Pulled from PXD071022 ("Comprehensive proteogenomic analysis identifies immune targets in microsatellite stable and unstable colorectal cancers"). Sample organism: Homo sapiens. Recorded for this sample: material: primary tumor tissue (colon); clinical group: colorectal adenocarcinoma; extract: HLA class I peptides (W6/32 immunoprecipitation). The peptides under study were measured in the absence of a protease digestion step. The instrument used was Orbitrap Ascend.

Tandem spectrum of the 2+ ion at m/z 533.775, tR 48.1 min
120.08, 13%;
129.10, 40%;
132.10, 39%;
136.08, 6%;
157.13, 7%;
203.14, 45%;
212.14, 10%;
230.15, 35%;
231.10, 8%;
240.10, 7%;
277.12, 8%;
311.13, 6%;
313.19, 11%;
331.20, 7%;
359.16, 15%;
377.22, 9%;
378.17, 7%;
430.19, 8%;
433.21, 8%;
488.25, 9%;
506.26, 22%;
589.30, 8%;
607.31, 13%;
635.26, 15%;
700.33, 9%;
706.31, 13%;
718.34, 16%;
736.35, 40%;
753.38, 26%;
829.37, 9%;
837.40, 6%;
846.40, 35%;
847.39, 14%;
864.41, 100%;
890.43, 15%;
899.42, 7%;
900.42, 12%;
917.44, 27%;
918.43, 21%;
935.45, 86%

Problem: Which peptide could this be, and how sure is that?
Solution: TKFETEQAL (99%)

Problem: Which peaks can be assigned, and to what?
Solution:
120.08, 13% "immonium F";
129.10, 40% "none";
132.10, 39% "y1";
136.08, 6% "none";
157.13, 7% "none";
203.14, 45% "y2";
212.14, 10% "b2-18";
230.15, 35% "b2";
231.10, 8% "internal ET";
240.10, 7% "none";
277.12, 8% "internal FE";
311.13, 6% "none";
313.19, 11% "y3-18";
331.20, 7% "y3";
359.16, 15% "internal TEQ";
377.22, 9% "b3";
378.17, 7% "internal FET";
430.19, 8% "internal TEQA";
433.21, 8% "none";
488.25, 9% "b4-18";
506.26, 22% "b4";
589.30, 8% "b5-18";
607.31, 13% "b5";
635.26, 15% "none";
700.33, 9% "none";
706.31, 13% "none";
718.34, 16% "b6-18";
736.35, 40% "b6";
753.38, 26% "none";
829.37, 9% "none";
837.40, 6% "y7";
846.40, 35% "b7-18";
847.39, 14% "b7-17";
864.41, 100% "b7";
890.43, 15% "none";
899.42, 7% "none";
900.42, 12% "none";
917.44, 27% "b8-18";
918.43, 21% "b8-17";
935.45, 86% "b8"

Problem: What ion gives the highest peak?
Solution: Assignment for m/z 864.41: b7, i.e. the first 7 residues (TKFETEQ), charge 1+.

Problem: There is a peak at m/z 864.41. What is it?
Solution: At m/z 864.41 the ion is b7, which denotes the first 7 residues (TKFETEQ), charge 1+.